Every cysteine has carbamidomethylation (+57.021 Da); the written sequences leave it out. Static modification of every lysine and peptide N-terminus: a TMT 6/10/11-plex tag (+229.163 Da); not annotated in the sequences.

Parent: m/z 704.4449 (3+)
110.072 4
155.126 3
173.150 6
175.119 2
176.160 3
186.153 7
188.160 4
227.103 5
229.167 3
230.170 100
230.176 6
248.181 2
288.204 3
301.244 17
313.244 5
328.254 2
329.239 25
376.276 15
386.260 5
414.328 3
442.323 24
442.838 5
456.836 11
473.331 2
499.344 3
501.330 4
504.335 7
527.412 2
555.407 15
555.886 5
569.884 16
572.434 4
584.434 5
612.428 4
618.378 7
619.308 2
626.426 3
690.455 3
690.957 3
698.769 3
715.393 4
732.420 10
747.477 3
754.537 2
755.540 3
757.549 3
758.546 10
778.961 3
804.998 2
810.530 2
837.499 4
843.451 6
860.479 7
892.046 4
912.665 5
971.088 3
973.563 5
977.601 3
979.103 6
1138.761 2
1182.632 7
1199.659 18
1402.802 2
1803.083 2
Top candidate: VLIKPEIQNNQK (secure, 99%)
Modified residues: only the fixed ones
Error: +2.2 ppm
Matched intensity: 73%
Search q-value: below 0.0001
Source protein: Pleckstrin homology domain-containing family A member 5 (PLEKHA5, Q9HAU0)
Position in protein: 298-309
Measured neutral mass: 2110.313 Da
Residues whose order the peaks leave open: P5-E6
Ion assignments: 376.276 (y(1)), 504.335 (y(2)), 618.378 (y(3)), 732.420 (y(4)), 860.479 (y(5)), 973.563 (y(6)), 1199.659 (y(8)), 778.961 (y(9)++), 892.046 (y(11)++), 329.239 (b(1)), 442.323 (b(2)), 555.407 (b(3)), 912.665 (b(4)), 456.836 (b(4)++), 1138.761 (b(6)), 569.884 (b(6)++), 626.426 (b(7)++), 690.455 (b(8)++), 747.477 (b(9)++), 715.393 (y(4)-NH3), 843.451 (y(5)-NH3), 1182.632 (y(8)-NH3), 301.244 (a(1)), 414.328 (a(2)), 527.412 (a(3)), 698.769 (parent-NH3+++), 227.103 (int PE), 584.434 (int LIK), 230.170 (tag ion), 690.957 (b(8)++ isotope)

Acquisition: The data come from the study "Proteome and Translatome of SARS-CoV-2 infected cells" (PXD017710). The sample is from Homo sapiens. Sample details: run type: fraction series; material: cells; fraction: 7. For digestion, trypsin was used. Acquisition: HCD on Q Exactive HF.